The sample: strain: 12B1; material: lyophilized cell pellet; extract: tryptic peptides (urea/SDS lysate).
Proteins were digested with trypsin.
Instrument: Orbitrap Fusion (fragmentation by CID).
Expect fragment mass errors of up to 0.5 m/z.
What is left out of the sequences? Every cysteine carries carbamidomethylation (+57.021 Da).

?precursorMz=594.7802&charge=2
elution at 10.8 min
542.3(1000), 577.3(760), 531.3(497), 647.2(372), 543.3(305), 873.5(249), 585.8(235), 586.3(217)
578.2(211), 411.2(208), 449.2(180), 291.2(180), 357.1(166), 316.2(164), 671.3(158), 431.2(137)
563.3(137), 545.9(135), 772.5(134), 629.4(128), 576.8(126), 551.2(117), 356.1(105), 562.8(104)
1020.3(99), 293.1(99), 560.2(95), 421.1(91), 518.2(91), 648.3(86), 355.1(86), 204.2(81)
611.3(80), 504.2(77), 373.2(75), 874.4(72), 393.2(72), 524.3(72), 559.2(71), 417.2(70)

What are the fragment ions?
542.3 y5, 671.3 y6 +E, 772.5 y7 +T, 873.5 y8 +T, 1020.3 y9 +M[Oxidation], 316.2 b3 +PAM[Oxidation], 417.2 b4 +T, 518.2 b5 +T, 647.2 b6 +E, 524.3 y5-H2O, 629.4 b6-H2O, 585.8 precursor-H2O^2, 543.3 y5 isotope, 648.3 b6 isotope, 874.4 y8 isotope

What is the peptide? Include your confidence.
PAM[Oxidation]TTEPPNSK
Reliability: 99%
Other possibilities: none found

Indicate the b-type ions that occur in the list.
b3, b4, b5 and b6.

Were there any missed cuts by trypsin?
Missed cleavages: none.